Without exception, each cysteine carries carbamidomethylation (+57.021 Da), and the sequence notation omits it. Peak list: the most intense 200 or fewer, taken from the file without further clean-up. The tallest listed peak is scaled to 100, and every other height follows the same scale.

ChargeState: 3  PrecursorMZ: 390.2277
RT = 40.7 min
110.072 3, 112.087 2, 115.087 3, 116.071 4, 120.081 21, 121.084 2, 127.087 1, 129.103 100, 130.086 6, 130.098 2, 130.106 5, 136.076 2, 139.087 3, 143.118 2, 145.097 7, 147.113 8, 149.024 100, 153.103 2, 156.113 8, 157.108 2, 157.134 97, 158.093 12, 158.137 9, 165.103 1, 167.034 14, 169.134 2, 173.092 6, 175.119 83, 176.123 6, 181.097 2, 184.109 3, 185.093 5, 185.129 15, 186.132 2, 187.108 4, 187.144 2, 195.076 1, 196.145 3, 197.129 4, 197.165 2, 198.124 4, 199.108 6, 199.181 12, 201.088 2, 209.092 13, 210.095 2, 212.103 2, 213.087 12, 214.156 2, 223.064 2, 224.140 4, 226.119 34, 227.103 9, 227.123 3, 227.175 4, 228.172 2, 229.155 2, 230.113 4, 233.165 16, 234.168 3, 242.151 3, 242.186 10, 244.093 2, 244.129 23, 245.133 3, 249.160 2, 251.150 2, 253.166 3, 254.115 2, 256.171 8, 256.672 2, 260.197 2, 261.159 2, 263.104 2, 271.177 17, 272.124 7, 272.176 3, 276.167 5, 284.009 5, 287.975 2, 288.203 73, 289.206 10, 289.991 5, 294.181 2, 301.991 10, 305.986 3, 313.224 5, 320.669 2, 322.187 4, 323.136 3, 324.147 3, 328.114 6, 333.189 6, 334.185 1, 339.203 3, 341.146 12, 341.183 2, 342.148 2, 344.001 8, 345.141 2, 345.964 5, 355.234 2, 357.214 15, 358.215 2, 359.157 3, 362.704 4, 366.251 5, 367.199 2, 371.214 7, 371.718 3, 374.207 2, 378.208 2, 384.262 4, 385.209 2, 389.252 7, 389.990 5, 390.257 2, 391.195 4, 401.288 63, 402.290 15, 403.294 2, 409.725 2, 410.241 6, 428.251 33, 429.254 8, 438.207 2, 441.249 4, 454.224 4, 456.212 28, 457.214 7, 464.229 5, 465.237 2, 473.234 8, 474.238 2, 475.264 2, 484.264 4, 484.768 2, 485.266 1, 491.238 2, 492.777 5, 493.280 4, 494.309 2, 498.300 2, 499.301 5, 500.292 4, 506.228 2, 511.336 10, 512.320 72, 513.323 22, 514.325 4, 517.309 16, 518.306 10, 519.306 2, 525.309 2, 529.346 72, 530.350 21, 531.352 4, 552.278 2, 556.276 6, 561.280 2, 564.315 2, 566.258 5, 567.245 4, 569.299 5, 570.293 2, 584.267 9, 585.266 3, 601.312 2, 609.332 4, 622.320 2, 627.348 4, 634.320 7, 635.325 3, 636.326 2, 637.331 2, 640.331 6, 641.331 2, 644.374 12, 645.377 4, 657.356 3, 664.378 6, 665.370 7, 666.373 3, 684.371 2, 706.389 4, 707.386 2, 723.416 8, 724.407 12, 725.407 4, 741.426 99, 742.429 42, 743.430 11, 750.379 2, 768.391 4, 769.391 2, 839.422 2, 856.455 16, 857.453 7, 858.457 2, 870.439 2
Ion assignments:
175.119 y1 +R
288.203 y2 +I
401.288 y3 +L
529.346 y4 +Q
644.374 y5 +N(+0.98)
741.426 y6 +P
371.214 y6(2+)
856.455 y7 +D
492.777 y8(2+) +K
185.129 b2 +AL
313.224 b3 +K
428.251 b4 +D
525.309 b5 +P
640.331 b6 +N(+0.98)
320.669 b6(2+)
768.391 b7 +Q
157.108 y1-H2O
158.093 y1-NH3
271.177 y2-NH3
384.262 y3-NH3
511.336 y4-H2O
512.320 y4-NH3
627.348 y5-NH3
724.407 y6-NH3
362.704 y6-NH3(2+)
839.422 y7-NH3
484.264 y8-NH3(2+)
410.241 b4-H2O
622.320 b6-H2O
750.379 b7-H2O
157.134 a2
185.093 internal DP-CO
199.181 internal LI-CO
213.087 internal DP
214.156 internal QL-CO
227.175 internal LI
242.151 internal QL
242.186 internal LK
244.093 internal N(+0.98)Q
244.129 internal KD
328.114 internal DPN(+0.98)
341.146 internal PN(+0.98)Q
341.183 internal KDP
355.234 internal QLI
357.214 internal LKD
456.212 internal KDPN(+0.98)
112.087 R-NH3 immonium
158.137 a2 M+1
176.123 y1 M+1
186.132 b2 M+1
245.133 internal KD M+1
289.206 y2 M+1
342.148 internal PN(+0.98)Q M+1
358.215 internal LKD M+1
371.718 y6(2+) M+1
402.290 y3 M+1
403.294 y3 M+2
429.254 b4 M+1
457.214 internal KDPN(+0.98) M+1
484.768 y8-NH3(2+) M+1
485.266 y8-NH3(2+) M+2
493.280 y8(2+) M+1
513.323 y4-NH3 M+1
514.325 y4-NH3 M+2
530.350 y4 M+1
531.352 y4 M+2
641.331 b6 M+1
645.377 y5 M+1
725.407 y6-NH3 M+1
742.429 y6 M+1
743.430 y6 M+2
769.391 b7 M+1
857.453 y7 M+1
858.457 y7 M+2
Possible identities: {"ALKDPN(+0.98)QLIR": "99%"}
Mods: deamidation on N6
Elemental formula: C51H89N15O16
Theoretical neutral mass: 1167.6612 Da
Precursor mass error: +0.1 ppm
Bond coverage: 8 of 9
Protein: AP-3 complex subunit beta-1 (AP3B1, O00203)
Organism: Homo sapiens
Observed mass: 1167.661 Da

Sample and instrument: Sample from Homo sapiens. The protease here was trypsin. Frag. method: HCD.